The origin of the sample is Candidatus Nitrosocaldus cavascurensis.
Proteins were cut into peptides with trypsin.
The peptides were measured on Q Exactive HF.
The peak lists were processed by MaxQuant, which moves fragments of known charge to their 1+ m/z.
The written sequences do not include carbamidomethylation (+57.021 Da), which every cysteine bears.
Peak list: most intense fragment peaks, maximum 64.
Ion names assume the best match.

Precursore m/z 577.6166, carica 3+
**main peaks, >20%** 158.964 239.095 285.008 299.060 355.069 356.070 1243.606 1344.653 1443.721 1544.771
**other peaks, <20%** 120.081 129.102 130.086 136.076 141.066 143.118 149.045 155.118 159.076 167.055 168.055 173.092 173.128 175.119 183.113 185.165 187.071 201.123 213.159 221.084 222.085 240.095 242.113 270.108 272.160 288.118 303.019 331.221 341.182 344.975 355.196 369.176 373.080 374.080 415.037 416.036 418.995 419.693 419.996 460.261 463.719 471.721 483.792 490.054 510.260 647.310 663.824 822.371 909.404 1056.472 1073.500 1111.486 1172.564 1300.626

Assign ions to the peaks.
[(175.12, "y1 +R"), (331.22, "y2 +R"), (460.26, "y3 +E"), (463.72, "y7²⁺"), (1073.50, "y8 +F"), (1172.56, "y9 +V"), (1243.61, "y10 +A"), (1344.65, "y11 +T"), (1443.72, "y12 +V"), (1544.77, "y13 +T"), (187.07, "b2 +DA"), (288.12, "b3 +T"), (822.37, "y6-NH3"), (909.40, "y7-NH3"), (1056.47, "y8-NH3"), (663.82, "y11-H2O²⁺"), (270.11, "b3-H2O"), (369.18, "b4-H2O"), (159.08, "a2"), (173.09, "int. AT"), (173.13, "int. TV-CO"), (183.11, "int. TV-H2O"), (201.12, "int. TV"), (272.16, "int. ATV"), (120.08, "imm. F"), (136.08, "imm. Y")]

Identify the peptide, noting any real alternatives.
{"DATVTAVFSSYEERR": 0.99}